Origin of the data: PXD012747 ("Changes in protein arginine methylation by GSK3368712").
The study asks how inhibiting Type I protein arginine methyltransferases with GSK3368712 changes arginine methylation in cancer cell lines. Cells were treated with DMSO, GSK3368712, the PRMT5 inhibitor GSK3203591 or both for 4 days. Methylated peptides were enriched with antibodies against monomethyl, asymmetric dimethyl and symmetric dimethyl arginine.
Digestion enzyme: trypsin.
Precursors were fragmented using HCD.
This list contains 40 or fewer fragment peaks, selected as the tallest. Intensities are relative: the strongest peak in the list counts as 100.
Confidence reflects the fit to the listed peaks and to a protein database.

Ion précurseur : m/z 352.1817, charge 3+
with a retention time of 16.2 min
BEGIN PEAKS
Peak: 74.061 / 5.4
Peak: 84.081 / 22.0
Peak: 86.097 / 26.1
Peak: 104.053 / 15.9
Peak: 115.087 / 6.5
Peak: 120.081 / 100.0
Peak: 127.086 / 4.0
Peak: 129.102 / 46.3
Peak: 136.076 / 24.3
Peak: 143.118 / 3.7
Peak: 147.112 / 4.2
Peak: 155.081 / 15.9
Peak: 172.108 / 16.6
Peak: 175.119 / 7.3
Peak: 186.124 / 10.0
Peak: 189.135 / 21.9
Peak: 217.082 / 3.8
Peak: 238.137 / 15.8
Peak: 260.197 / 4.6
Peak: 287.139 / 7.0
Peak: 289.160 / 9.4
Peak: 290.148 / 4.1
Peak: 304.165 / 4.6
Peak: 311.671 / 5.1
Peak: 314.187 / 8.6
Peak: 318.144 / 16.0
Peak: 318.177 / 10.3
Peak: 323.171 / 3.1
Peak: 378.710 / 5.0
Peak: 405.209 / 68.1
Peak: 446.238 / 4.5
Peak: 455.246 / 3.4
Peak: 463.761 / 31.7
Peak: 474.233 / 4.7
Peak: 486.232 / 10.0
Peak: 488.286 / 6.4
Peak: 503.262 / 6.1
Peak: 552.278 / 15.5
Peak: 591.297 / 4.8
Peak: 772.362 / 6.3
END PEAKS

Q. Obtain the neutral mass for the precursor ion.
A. 1053.523 Da, from (m/z − 1.00728) × 3.

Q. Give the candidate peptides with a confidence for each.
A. GKPGYFSER(+14.02) (0.98)

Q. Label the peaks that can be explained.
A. 84.081 (K-NH3 immonium), 120.081 (F immonium), 127.086 (int(PG-CO)), 136.076 (Y immonium), 155.081 (int(PG)), 172.108 (y1-NH3), 186.124 (b2), 189.135 (y1), 217.082 (int(SE)), 318.144 (int(PGY)), 318.177 (y2), 323.171 (b4-NH3), 405.209 (y3), 446.238 (int(KPGY)), 486.232 (b5-NH3), 503.262 (b5), 552.278 (y4), 772.362 (y6)

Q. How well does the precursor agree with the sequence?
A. Compared with the calculated m/z (352.1821), the error amounts to -1.0 ppm.